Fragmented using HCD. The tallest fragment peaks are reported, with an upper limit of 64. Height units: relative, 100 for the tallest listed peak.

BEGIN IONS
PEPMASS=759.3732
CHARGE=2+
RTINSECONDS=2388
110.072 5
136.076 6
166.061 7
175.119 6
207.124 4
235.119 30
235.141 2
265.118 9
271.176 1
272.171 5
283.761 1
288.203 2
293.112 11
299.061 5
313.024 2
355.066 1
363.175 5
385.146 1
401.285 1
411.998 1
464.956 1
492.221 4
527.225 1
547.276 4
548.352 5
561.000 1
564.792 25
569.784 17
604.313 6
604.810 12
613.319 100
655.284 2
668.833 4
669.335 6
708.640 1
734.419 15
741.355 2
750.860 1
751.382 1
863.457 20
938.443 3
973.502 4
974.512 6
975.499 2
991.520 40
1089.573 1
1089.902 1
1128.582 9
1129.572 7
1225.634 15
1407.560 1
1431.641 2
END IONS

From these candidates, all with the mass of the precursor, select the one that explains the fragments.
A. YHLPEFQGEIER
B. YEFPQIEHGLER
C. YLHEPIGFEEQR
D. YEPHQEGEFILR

D = YEPHQEGEFILR. Ion types: b and y; matched: 1 for A, 4 for B, 2 for C and 14 for D.

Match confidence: 0.99
Assignments:
110.072: Imm-H
136.076: Imm-Y
175.119: y1
207.124: int(PH-CO)
235.119: int(PH)
265.118: a2
271.176: y2-NH3
288.203: y2
293.112: b2
363.175: int(PHQ)
401.285: y3
492.221: int(EPHQ)
527.225: b4
548.352: y4
564.792: y9^2+
604.313: y10-H2O^2+
604.810: y10-NH3^2+
613.319: y10^2+
655.284: b5
668.833: y11-H2O^2+
669.335: y11-H2O^2+ isotope
734.419: y6
750.860: prec-NH3^2+
863.457: y7
973.502: y8-H2O
991.520: y8
1128.582: y9
1225.634: y10